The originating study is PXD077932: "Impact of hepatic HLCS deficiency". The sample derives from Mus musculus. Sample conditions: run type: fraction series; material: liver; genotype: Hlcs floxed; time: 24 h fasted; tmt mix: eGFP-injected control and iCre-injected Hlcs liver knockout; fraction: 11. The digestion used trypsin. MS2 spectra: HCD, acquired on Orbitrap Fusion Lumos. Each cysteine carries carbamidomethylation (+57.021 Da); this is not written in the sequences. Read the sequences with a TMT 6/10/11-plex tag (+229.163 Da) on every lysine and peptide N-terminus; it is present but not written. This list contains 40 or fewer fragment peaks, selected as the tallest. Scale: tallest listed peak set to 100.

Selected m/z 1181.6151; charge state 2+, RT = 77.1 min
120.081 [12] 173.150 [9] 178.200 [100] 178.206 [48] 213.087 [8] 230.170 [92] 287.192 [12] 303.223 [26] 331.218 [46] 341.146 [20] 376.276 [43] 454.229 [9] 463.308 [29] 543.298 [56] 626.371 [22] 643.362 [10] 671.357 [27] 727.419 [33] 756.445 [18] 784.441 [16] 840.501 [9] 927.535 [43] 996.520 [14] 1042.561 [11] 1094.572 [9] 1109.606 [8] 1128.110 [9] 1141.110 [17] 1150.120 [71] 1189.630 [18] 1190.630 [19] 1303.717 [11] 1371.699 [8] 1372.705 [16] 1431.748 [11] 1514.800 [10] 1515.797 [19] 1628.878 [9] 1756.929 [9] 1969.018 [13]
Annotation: y1 (376.276), y2 (463.308), y3 (626.371), y4 (727.419), y5 (840.501), y6 (927.535), y7 (1042.561), y8 (1189.630), y10 (1431.748), b1 (331.218), b3 (543.298), b4 (671.357), b5 (784.441), y11-64 (1514.800), b7-64 (996.520), b8-64 (1109.606), b10-64 (1371.699), a1 (303.223), a4 (643.362), a5 (756.445), int. PD (213.087), int. PDQ (341.146), int. PDQI (454.229), imm(F) (120.081), whole tag (230.170), y8 iso1 (1190.630)
Leading candidate: TPDQIM[Oxidation]ELFDSITYSK
Conf.: 99%
Mods: oxidation on M6
Chemical formula: C100[13C]8H170N20[15N]2O34S
Precursor mass error: -1.0 ppm
Bond coverage: 13 of 15
Species: Mus musculus